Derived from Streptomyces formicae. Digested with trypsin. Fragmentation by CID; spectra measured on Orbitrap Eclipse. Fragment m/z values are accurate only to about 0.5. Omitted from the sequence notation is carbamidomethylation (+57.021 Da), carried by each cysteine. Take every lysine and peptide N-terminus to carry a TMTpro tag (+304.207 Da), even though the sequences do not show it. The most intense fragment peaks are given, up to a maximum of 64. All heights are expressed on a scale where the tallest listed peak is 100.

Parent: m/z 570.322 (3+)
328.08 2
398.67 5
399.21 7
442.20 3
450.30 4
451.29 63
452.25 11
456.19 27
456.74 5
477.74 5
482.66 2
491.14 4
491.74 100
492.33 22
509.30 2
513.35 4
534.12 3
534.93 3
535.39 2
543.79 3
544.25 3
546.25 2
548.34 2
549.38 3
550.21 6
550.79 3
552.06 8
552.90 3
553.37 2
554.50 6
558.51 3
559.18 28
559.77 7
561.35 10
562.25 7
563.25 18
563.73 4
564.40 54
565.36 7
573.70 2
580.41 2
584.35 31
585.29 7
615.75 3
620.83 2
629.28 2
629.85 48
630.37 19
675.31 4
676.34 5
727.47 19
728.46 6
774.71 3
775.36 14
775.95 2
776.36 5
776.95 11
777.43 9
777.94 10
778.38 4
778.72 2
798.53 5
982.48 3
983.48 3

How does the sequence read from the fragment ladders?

Precursor: m/z 570.322; charge: 3+; neutral mass: 1707.944 Da.

y series read C-terminus first; origin at water plus a proton (19.018):
y1 451.29: +432.27 = K(+304.21)
y2 564.40: +113.11 = L/I
y3 727.47: +163.07 = Y
y4 798.53: +71.06 = A
Delta (MH+ - last y): 910.42 = a gap that this step does not resolve

Series: b; read from: N-terminus; start: a proton (1.007):
b1 442.20: +441.19 = H with the terminal +304.21
b2 513.35: +71.15 = A
b3 584.35: +71.00 = A
b(n) 982.48: +398.13 = a gap that this step does not resolve
MH+ less water exceeds the last b ion by 708.46, corresponding to a gap that this step does not resolve

Across the two ladders, b 584.35 to the complement of y 798.53: 327.08 = a gap that this step does not resolve

Together the steps give HAA{327.08}AYLK, with each open stretch written as its mass. L = Leu or Ile.

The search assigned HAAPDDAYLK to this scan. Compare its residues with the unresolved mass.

327.08 = PDD (calculated 327.107)
The whole peptide comes to 1707.944 Da, against 1707.944 measured.

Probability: 99%
Annotation: 442.20 b1; 451.29 y1; 452.25 y1 isotope; 456.19 b6^2; 491.74 b7^2; 513.35 b2; 563.25 y7^2; 564.40 y2; 565.36 y2 isotope; 584.35 b3; 585.29 b3 isotope; 629.85 b9^2; 727.47 y3; 728.46 y3 isotope; 798.53 y4; 982.48 b7; 983.48 b7 isotope